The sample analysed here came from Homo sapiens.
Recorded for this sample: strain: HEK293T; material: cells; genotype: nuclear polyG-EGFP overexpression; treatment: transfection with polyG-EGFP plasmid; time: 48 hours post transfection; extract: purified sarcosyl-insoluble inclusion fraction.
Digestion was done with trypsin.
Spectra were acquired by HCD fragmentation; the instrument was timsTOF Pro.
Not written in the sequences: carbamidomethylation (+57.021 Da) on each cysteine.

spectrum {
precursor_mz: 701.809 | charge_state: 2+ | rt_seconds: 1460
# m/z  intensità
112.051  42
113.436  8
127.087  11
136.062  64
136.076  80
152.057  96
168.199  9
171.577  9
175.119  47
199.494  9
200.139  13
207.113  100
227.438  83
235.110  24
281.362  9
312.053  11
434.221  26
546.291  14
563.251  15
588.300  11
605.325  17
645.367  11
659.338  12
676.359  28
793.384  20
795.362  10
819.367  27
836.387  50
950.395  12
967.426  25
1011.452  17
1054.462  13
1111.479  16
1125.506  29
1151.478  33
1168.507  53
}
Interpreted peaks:
y1	175.119
y3	434.221
y4	605.325
y5	676.359
y6	836.387
y7	967.426
y8	1054.462
y9	1111.479
y10	1168.507
b2	235.110
y4-NH3	588.300
y5-NH3	659.338
y6-NH3	819.367
y7-NH3	950.395
y10-NH3	1151.478
a2	207.113
Y immonium	136.076
Peptide: AYGGSMCAK(+43.01)CVR [highly likely]
Molecular formula: C55H91N19O18S3
Monoisotopic mass: 1401.5952 Da
Explained intensity: 54%
Backbone bonds with an ion: 9 of 11
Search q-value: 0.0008
Species: Homo sapiens
Precursor neutral mass: 1401.603 Da